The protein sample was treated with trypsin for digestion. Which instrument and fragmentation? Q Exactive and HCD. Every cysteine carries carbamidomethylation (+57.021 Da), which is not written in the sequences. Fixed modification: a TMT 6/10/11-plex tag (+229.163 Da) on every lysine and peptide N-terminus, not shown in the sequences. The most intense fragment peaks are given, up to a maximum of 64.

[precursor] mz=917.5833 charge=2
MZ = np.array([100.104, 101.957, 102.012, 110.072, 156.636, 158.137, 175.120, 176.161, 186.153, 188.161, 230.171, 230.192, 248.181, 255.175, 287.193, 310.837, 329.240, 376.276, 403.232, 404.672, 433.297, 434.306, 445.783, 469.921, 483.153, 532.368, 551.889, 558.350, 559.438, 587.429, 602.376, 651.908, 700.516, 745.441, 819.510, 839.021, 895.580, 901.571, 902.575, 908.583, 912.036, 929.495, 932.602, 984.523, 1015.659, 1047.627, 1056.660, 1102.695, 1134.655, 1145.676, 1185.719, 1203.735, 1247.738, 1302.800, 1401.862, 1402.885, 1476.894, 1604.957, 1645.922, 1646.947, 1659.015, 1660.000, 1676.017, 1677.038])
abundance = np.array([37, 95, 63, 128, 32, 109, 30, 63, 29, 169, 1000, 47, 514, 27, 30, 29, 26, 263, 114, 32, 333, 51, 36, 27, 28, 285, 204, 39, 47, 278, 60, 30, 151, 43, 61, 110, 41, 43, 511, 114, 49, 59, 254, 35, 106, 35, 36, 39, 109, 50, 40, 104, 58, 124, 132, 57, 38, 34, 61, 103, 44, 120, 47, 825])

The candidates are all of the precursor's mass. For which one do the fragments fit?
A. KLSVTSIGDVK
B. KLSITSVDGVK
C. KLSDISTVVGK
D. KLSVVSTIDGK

C, which is KLSDISTVVGK.

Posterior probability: 99%
Peak annotations: tag ion at 230.171 | b4 at 902.575 | y2 at 433.297 | y3 at 532.368 | b1 at 587.429 | y1 at 376.276 | y7 at 932.602 | b2 at 700.516 | b9 at 1401.862 | b8 at 1302.800 | precursor-H2O^2 at 908.583 | y9 at 1134.655 | b5 at 1015.659 | b7 at 1203.735 | y6 at 819.510 | b7^2 at 602.376 | y10 at 1247.738 | a1 at 559.438 | b7-H2O at 1185.719 | b6 at 1102.695 | y8 at 1047.627 | b8^2 at 651.908